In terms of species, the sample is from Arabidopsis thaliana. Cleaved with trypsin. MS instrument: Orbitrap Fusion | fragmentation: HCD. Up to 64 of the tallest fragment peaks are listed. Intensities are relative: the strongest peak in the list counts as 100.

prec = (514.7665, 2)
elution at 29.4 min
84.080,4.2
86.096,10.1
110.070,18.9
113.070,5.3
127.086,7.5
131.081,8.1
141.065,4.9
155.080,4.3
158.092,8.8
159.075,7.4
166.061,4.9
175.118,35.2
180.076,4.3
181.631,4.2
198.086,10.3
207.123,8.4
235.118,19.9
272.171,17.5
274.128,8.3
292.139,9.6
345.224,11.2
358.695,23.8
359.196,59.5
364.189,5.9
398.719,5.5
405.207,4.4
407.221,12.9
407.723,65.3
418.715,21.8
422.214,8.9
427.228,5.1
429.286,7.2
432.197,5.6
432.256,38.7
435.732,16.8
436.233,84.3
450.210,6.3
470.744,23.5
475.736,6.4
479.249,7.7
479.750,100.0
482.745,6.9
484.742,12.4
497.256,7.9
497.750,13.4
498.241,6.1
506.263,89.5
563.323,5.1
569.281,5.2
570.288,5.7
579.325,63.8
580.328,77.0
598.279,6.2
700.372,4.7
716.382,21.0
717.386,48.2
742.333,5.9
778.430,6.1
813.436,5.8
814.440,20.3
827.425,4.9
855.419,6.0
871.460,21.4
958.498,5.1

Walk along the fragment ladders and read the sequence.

The precursor at m/z 514.7665, charge 2+, has a neutral mass of 1027.518 Da.

y-ion series, C-terminus onward, starting at 19.018 (water plus a proton):
y1 175.118: +156.100 = R
y3 345.224: +170.106 = a gap, perhaps A + V, or G + L/I
y4 432.256: +87.032 = S
y5 579.325: +147.069 = F
y6 716.382: +137.057 = H
y7 813.436: +97.054 = P
Going from the last y ion to the whole peptide (MH+): 215.09 = a gap, perhaps N + T, or Q + S

Reading from the N-terminal end, the b series starts at a proton (1.007):
b2 159.075: +158.068 = a gap, perhaps A + S, or G + T
b? 450.210: +291.135 = a gap, perhaps Q + Y

Across the two ladders, b 159.075 to the complement of y 813.436: 57.02 = G

Partial sequence: [gap 158.068]GPHFS[gap 170.106]R.

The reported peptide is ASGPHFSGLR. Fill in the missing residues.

The gap of 158.068 is AS, calculated 158.069.
The gap of 170.106 is GL, calculated 170.106.
Its calculated mass is 1027.520 Da, and the precursor gives 1027.518.

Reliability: very strong
Assignments: {"y1": 175.118, "y3": 345.224, "y4": 432.256, "y5": 579.325, "y6": 716.382, "y6++": 358.695, "y7": 813.436, "y7++": 407.221, "y8++": 435.732, "y9++": 479.249, "b2": 159.075, "b5": 450.210, "y1-NH3": 158.092, "b2-H2O": 141.065, "b3-H2O": 198.086, "b5-H2O": 432.197, "a2": 131.081, "a5": 422.214, "int. GPH": 292.139, "imm L/I": 86.096, "imm H": 110.070}